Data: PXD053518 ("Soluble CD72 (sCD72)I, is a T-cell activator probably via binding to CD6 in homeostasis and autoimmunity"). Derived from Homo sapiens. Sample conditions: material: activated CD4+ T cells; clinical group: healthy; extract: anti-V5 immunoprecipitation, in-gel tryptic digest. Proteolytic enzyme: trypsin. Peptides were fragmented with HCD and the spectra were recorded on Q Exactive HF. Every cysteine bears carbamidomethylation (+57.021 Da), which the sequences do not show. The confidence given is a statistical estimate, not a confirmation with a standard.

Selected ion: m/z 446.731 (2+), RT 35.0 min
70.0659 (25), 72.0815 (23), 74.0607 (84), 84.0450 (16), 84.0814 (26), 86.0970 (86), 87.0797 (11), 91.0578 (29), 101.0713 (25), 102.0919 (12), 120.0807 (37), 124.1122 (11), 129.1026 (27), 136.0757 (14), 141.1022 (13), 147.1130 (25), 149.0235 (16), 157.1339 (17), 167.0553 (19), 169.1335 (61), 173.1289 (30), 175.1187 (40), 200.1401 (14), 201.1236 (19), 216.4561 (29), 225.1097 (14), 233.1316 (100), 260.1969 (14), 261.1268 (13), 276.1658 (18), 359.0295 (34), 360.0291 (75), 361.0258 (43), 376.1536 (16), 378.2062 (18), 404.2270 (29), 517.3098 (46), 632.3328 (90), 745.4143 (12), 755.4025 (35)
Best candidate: M[Oxidation]IDIQTR
Probability correct: 0.99
Backbone bonds with an ion: 6 of 6 | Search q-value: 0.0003 | Protein's organism: Homo sapiens | Measured neutral mass: 891.447 Da
Assigned peaks:
- 74.0607: imm. T
- 84.0450: imm. Q-NH3
- 86.0970: imm. L/I
- 101.0713: imm. Q
- 175.1187: y1
- 233.1316: a2
- 261.1268: b2
- 276.1658: y2
- 376.1536: b3
- 404.2270: y3
- 517.3098: y4
- 632.3328: y5
- 745.4143: y6